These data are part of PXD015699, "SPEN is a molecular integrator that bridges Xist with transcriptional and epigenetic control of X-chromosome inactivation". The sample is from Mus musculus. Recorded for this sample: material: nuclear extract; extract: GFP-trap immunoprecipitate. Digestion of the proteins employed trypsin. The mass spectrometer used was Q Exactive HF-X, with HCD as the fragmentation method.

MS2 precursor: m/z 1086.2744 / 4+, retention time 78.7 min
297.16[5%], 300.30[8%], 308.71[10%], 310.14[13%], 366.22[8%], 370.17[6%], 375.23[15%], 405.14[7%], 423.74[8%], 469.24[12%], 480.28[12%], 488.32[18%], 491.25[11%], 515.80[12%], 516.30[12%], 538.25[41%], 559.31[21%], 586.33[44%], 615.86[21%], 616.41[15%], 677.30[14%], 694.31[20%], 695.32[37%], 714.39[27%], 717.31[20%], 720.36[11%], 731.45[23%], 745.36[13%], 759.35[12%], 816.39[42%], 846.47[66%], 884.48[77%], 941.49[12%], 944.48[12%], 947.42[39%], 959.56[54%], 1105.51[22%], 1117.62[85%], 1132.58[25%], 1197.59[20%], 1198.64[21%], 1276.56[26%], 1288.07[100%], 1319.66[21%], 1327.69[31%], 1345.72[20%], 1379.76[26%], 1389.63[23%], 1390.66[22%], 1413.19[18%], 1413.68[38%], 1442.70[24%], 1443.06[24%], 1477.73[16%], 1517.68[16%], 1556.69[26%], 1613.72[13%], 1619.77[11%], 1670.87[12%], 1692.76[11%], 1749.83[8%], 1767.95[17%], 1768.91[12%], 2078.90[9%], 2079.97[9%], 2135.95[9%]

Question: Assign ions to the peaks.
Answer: {"1288.07": "b24++", "1117.62": "y10+", "884.48": "y16++", "846.47": "y7+", "959.56": "y8+", "816.39": "b7+", "538.25": "int PPDLD", "947.42": "b8+", "1413.68": "y26++ 13C", "695.32": "b13++", "1556.69": "b29++", "1276.56": "b12+", "1132.58": "y21++", "731.45": "y6+", "1389.63": "b13+", "1105.51": "b10+", "615.86": "y11++", "559.31": "y10++", "717.31": "b6+", "1345.72": "y12+", "1413.19": "y26++", "488.32": "y4+", "1767.95": "y16+", "1517.68": "b14+", "616.41": "y5+", "375.23": "y3+", "310.14": "int PPD", "516.30": "y9++ 13C", "1670.87": "y15+", "941.49": "y17++", "480.28": "y8++", "759.35": "b14++", "515.80": "y9++", "308.71": "y5++", "2135.95": "b20+", "366.22": "y6++", "423.74": "y7++"}

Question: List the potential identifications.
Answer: SREESQVMGTGNLQSTMLEGHGMNPPDLDLSAIDDKILSR
Chance of being right: 0.99
Alternative assignments: none

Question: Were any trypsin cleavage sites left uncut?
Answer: 2, located after R2 and K36.

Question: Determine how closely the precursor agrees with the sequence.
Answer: The computed m/z is 1086.2742; the error is therefore +0.2 ppm.

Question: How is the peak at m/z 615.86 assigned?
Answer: Ion y11++ is the peak at m/z 615.86: the last 11 residues (LSAIDDKILSR), charge 2+.

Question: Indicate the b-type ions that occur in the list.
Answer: b6, b7, b8, b10, b12, b13, b14, b20, b24 and b29.